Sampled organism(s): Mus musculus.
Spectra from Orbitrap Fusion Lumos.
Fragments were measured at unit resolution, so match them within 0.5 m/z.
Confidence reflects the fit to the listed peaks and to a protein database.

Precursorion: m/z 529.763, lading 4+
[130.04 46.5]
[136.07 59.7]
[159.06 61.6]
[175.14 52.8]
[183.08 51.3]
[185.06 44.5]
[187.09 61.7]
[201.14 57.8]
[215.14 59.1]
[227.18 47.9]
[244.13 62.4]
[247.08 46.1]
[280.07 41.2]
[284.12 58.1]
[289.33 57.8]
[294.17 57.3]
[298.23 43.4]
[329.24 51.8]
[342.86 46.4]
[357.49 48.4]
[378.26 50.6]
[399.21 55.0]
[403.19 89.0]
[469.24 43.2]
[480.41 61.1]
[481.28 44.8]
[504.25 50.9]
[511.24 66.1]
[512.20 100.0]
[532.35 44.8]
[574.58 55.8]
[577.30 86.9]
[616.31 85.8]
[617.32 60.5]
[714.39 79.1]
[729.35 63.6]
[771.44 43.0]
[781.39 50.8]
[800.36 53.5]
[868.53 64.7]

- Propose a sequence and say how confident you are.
  KDEWGLAAPIS[Phospho]PGPLTPMR 0.99

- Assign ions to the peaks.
  403.19 y3, 616.31 b5, 714.39 y6, 868.53 y8, 729.35 b6, 244.13 b2, 187.09 b3++, 159.06 immonium W, 617.32 y5, 800.36 b7, 175.14 y1, 504.25 y4, 771.44 y7

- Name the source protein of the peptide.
  Microtubule-associated protein 2 (Map2, P20357), residues 273 to 291.

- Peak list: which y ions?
  y1, y3, y4, y5, y6, y7 and y8.